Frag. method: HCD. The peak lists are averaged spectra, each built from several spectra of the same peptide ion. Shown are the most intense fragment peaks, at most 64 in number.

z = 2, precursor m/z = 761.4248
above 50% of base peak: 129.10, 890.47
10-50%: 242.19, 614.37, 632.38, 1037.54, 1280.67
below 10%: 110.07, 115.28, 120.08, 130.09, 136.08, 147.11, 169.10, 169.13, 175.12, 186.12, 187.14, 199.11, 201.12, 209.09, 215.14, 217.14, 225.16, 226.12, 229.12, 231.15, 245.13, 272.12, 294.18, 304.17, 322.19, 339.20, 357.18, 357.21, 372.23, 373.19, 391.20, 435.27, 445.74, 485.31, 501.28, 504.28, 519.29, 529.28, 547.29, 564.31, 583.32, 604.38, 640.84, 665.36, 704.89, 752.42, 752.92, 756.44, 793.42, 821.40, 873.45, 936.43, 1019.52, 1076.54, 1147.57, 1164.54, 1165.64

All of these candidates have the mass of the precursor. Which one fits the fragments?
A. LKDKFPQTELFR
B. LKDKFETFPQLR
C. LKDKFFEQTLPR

(A)
Per candidate, the matched b and y ions number 18 for A, 14 for B and 15 for C.

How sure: firm
Ion assignments: F immonium (120.08); y1 (175.12); internal-FP-CO (217.14); b2-NH3 (225.16); internal-PQ (226.12); b2 (242.19); internal-FP (245.13); y2 (322.19); b3-H2O (339.20); b3 (357.21); internal-KDK (372.23); internal-FPQ (373.19); internal-DKF (391.20); y3 (435.27); y7²⁺ (445.74); b4 (485.31); internal-KFPQ (501.28); internal-KDKF (519.29); y4-NH3 (547.29); y4 (564.31); y9²⁺ (583.32); a5 (604.38); b5-H2O (614.37); b5 (632.38); y10²⁺ (640.84); y5 (665.36); y11²⁺ (704.89); prec-H2O²⁺ (752.42); prec-NH3²⁺ (752.92); y6 (793.42); y7-NH3 (873.45); y7 (890.47); y8 (1037.54); y9 (1165.64); y10 (1280.67)